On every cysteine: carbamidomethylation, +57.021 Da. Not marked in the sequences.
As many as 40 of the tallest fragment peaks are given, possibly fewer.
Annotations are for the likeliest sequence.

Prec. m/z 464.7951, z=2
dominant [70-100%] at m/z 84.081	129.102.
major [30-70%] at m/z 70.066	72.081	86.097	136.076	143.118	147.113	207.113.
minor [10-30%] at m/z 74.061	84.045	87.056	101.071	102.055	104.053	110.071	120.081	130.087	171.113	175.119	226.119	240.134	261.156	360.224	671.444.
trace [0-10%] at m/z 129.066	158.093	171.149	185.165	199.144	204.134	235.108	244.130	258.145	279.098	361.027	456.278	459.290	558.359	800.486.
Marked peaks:
  147.113 y1
  261.156 y2
  360.224 y3
  459.290 y4
  558.359 y5
  671.444 y6
  800.486 y7
  258.145 b2
  129.102 y1-H2O
  130.087 y1-NH3
  244.130 y2-NH3
  240.134 b2-H2O
  456.278 precursor-NH3++
  72.081 imm V
  84.081 imm K-NH3
  86.097 imm L/I
  87.056 imm N
Peptide: KQ(deam)LVVVNK
Confidence: 0.99
Also possible: none
Modified residues: deamidation on Q2
Chemical formula: C42H77N11O12
Mass error: +0.4 ppm
Stretches of unproven order: none

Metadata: The digest was prepared with trypsin. Recorded with HCD fragmentation (instrument: Q Exactive HF-X).